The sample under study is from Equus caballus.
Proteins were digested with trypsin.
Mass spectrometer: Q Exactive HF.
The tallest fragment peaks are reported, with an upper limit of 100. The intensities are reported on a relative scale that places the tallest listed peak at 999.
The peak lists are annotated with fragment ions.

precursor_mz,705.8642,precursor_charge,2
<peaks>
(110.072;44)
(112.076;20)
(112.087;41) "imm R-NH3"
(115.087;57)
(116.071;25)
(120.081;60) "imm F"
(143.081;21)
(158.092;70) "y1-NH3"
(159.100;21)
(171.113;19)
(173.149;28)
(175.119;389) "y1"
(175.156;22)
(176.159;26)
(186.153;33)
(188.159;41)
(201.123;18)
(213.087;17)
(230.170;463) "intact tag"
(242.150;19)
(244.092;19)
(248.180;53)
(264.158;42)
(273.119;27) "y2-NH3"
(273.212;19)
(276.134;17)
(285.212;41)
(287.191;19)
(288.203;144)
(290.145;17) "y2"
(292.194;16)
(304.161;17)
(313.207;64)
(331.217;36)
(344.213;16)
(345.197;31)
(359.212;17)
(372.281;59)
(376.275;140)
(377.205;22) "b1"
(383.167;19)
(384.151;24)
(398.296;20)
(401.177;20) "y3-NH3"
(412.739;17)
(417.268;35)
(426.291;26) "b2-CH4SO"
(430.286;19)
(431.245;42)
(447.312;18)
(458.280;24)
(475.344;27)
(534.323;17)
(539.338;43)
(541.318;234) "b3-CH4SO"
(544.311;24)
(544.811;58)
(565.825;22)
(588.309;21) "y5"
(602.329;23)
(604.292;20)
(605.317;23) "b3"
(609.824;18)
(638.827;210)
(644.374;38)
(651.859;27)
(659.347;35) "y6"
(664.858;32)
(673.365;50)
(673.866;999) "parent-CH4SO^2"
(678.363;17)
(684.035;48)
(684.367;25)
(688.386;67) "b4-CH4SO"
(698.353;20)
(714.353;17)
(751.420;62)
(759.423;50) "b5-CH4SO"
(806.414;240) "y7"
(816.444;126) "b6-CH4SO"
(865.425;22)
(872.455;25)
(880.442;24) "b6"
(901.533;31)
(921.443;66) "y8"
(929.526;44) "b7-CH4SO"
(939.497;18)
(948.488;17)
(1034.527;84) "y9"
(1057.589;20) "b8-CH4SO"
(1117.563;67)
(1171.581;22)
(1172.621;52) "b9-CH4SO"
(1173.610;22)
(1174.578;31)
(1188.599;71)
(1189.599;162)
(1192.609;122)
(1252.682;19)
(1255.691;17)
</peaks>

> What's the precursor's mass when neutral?
From (m/z − 1.00728) × 2 we get 1409.714 Da.

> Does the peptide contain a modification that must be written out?
Yes, as follows: a TMT 6/10/11-plex tag on the N-terminus and oxidation on M1.

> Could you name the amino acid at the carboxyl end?
Arginine (R)

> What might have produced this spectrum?
[TMT6plex]-M[Oxidation]LDFAGLQDR, probability 99%

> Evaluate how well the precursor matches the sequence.
A theoretical m/z of 705.8661 puts the error at -2.7 ppm.